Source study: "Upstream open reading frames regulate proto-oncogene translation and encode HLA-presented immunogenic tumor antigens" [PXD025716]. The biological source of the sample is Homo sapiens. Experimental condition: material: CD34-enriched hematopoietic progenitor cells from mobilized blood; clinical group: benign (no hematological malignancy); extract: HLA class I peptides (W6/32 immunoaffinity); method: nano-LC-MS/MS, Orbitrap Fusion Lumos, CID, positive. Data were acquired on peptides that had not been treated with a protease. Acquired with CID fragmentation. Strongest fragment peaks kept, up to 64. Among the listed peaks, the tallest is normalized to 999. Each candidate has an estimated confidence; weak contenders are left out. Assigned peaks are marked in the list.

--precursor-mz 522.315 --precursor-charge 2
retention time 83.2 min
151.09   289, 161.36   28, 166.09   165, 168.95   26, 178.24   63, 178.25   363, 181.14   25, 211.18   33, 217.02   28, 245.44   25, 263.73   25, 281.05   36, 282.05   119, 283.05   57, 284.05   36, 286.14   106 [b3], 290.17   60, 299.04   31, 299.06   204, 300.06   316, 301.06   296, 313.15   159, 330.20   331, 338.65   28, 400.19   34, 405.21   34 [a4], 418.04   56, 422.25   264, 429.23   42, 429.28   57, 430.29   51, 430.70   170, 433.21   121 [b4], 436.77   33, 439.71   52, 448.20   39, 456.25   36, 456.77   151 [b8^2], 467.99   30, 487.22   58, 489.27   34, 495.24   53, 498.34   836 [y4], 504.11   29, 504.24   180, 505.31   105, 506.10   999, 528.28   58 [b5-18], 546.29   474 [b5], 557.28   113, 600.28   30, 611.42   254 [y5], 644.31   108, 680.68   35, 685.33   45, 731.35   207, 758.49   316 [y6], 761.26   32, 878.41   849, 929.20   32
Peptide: TPSFLRPLL
Probability: 95%
Monoisotopic mass: 1042.6175 Da; Share of listed intensity explained: 27%; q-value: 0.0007; From protein: Leucine-rich repeats and immunoglobulin-like domains protein 3 (LRIG3, Q6UXM1); Protein's organism: Homo sapiens; Measured neutral mass: 1042.615 Da; Order taken from the database: T1-S3, R6-L8